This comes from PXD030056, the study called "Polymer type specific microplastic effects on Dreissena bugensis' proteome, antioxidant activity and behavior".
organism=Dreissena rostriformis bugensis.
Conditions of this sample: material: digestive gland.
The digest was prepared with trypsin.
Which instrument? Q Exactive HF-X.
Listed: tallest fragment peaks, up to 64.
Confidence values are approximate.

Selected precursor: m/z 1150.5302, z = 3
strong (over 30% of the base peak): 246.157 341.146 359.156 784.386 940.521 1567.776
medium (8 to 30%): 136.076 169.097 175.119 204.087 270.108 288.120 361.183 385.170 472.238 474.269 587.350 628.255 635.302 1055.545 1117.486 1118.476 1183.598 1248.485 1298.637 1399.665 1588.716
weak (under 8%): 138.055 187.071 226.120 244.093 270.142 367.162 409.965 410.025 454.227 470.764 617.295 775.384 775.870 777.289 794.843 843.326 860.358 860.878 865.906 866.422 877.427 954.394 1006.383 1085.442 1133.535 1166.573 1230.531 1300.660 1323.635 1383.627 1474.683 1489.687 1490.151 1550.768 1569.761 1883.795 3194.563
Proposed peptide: DATAIYIEGTAHC[Carbamidomethyl]ANMYPATDQDPQQLIDAR
Est. probability: 99%
Could also be: none in contention
Modifications: carbamidomethylation on C13; Formula: C146H225N41O52S2; Monoisotopic mass: 3448.5664 Da; Precursor mass error: +0.7 ppm; Matched intensity: 79%; Bond coverage: 20 of 30; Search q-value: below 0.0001; Protein: Serine protease K12H4.7 (DPMN_169531, A0A9D4ICC0); Protein positions: 422-452; Observed mass: 3448.569 Da; Residues whose order the peaks leave open: D1-A2, I7-E8, G9-A14, P18-A19, P24-Q26
Ion assignments: 940.521 y8, 246.157 y2, 1567.776 y14, 359.156 b4, 341.146 b4-H2O, 784.386 y14++, 628.255 int. PATDQD, 361.183 y3, 472.238 b5, 136.076 imm(Y), 1055.545 y9, 270.108 b3-H2O, 635.302 b6, 175.119 y1, 1183.598 y10, 1399.665 y12, 169.097 int. PA, 587.350 y5, 1298.637 y11, 288.120 b3, 474.269 y4, 1588.716 b15, 385.170 int. PATD, 226.120 int. PQ, 617.295 b6-H2O, 775.384 y14-H2O++, 1489.687 y26++, 1166.573 y10-NH3, 470.764 y8++, 187.071 b2, 865.906 y15++, 454.227 b5-H2O, 244.093 int. DQ, 270.142 int. PAT, 1474.683 b14, 877.427 b8, 775.870 y14-NH3++, 1550.768 y14-NH3, 794.843 b15++